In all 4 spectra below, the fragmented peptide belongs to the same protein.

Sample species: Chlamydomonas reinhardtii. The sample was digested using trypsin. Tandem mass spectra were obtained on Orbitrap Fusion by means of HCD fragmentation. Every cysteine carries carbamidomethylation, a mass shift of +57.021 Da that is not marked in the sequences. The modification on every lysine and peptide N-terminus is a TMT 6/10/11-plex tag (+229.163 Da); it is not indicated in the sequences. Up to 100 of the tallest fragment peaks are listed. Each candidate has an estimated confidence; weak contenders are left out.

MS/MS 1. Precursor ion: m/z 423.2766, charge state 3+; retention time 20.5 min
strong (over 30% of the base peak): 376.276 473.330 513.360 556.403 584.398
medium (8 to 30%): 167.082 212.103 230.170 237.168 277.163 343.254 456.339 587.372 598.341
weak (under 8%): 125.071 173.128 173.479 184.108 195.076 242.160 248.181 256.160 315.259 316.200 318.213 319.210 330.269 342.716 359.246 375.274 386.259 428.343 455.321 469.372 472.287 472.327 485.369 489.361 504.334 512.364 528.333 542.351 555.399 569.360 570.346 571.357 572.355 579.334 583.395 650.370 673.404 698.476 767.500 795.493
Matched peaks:
376.276 y1 +K
473.330 y2 +P
237.168 y2(2+)
587.372 y3 +N
342.716 y4(2+) +P
343.254 b1 +L
456.339 b2 +L
513.360 b3 +G
584.398 b4 +A
795.493 b6 +PN
359.246 y1-NH3
455.321 y2-H2O
569.360 y3-H2O
570.346 y3-NH3
315.259 a1
428.343 a2
485.369 a3
556.403 a4
767.500 a6
184.108 internal PN-CO
212.103 internal PN
230.170 tag ion
Candidate: LLGAPNPK 99%

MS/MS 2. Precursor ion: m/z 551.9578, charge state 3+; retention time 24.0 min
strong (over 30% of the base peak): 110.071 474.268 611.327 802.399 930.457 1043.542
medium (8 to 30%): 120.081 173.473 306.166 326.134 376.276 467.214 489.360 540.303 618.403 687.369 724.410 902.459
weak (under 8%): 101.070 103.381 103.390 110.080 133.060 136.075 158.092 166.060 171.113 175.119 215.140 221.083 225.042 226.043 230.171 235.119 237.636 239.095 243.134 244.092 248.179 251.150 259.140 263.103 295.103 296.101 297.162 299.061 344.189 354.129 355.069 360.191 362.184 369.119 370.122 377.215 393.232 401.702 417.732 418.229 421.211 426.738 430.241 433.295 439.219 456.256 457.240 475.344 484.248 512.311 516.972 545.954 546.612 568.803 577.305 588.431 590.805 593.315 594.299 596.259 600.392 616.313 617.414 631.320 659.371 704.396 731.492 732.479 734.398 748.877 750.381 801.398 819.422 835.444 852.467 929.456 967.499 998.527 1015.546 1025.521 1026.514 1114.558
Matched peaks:
175.119 y1 +R
377.215 y3 +TT
474.268 y4 +P
237.636 y4(2+)
611.327 y5 +H
306.166 y5(2+)
724.410 y6 +I
852.467 y7 +Q
426.738 y7(2+)
967.499 y8 +D
484.248 y8(2+)
1114.558 y9 +F
631.320 y10(2+) +F
393.232 b1 +Y
540.303 b2 +F
687.369 b3 +F
802.399 b4 +D
930.457 b5 +Q
1043.542 b6 +I
590.805 b7(2+) +H
158.092 y1-NH3
259.140 y2-NH3
360.191 y3-NH3
456.256 y4-H2O
457.240 y4-NH3
593.315 y5-H2O
594.299 y5-NH3
297.162 y5-H2O(2+)
835.444 y7-NH3
417.732 y7-H2O(2+)
418.229 y7-NH3(2+)
1025.521 b6-H2O
1026.514 b6-NH3
512.311 a2
659.371 a3
902.459 a5
1015.546 a6
545.954 parent-H2O(3+)
235.119 internal HP
244.092 internal DQ
251.150 internal IH
263.103 internal FD
101.070 immonium Q
110.071 immonium H
120.081 immonium F
136.075 immonium Y
230.171 tag ion
Candidate: YFFDQIHPTTR 99%

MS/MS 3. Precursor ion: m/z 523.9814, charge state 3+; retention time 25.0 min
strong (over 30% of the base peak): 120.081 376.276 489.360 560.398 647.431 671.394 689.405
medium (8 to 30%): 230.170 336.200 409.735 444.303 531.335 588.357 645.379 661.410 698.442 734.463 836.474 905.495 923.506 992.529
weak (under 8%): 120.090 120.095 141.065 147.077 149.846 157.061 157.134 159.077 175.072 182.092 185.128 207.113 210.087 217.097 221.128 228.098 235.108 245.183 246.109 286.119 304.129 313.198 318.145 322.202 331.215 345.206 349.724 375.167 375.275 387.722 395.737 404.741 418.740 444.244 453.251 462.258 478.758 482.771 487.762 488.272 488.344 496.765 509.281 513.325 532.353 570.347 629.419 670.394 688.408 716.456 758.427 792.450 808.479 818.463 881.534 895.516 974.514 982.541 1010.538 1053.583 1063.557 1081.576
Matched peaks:
376.276 y1 +K
489.360 y2 +L
245.183 y2(2+)
560.398 y3 +A
647.431 y4 +S
734.463 y5 +S
881.534 y6 +F
331.215 b1 +T
444.303 b2 +L
531.335 b3 +S
588.357 b4 +G
689.405 b5 +T
836.474 b6 +F
923.506 b7 +S
1010.538 b8 +S
1081.576 b9 +A
629.419 y4-H2O
716.456 y5-H2O
513.325 b3-H2O
570.347 b4-H2O
671.394 b5-H2O
818.463 b6-H2O
905.495 b7-H2O
992.529 b8-H2O
1063.557 b9-H2O
661.410 a5
808.479 a6
895.516 a7
982.541 a8
1053.583 a9
141.065 internal GT-H2O
147.077 internal SS-CO
157.061 internal SS-H2O
157.134 internal AL-CO
159.077 internal GT
175.072 internal SS
185.128 internal AL
207.113 internal FS-CO
217.097 internal FS-H2O
228.098 internal SGT-H2O
235.108 internal FS
246.109 internal SGT
120.081 immonium F
230.170 tag ion
Candidate: TLSGTFSSALK 99%

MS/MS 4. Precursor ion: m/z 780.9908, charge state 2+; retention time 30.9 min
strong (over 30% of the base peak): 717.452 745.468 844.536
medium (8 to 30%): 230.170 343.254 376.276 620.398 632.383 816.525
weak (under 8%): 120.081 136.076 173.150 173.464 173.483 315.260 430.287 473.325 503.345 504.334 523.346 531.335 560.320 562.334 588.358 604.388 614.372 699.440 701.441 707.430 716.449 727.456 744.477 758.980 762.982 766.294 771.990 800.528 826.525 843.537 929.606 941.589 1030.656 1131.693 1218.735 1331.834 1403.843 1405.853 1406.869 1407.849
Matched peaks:
376.276 y1 +K
523.346 y2 +F
620.398 y3 +P
717.452 y4 +P
816.525 y5 +V
929.606 y6 +I
1030.656 y7 +T
1131.693 y8 +T
1218.735 y9 +S
343.254 b1 +L
430.287 b2 +S
531.335 b3 +T
632.383 b4 +T
745.468 b5 +I
844.536 b6 +V
941.589 b7 +P
699.440 y4-H2O
614.372 b4-H2O
727.456 b5-H2O
826.525 b6-H2O
315.260 a1
503.345 a3
604.388 a4
771.990 parent-H2O(2+)
120.081 immonium F
230.170 tag ion
Candidate: LSTTIVPPFK 99%

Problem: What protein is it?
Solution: Uncharacterized protein (CHLRE_16g680300v5, A8J3V5).

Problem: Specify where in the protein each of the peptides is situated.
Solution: LLGAPNPK (52-59), TLSGTFSSALK (245-255), LSTTIVPPFK (270-279), YFFDQIHPTTR (309-319).

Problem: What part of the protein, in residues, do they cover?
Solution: Coverage by residue: 40 of 351 (11%).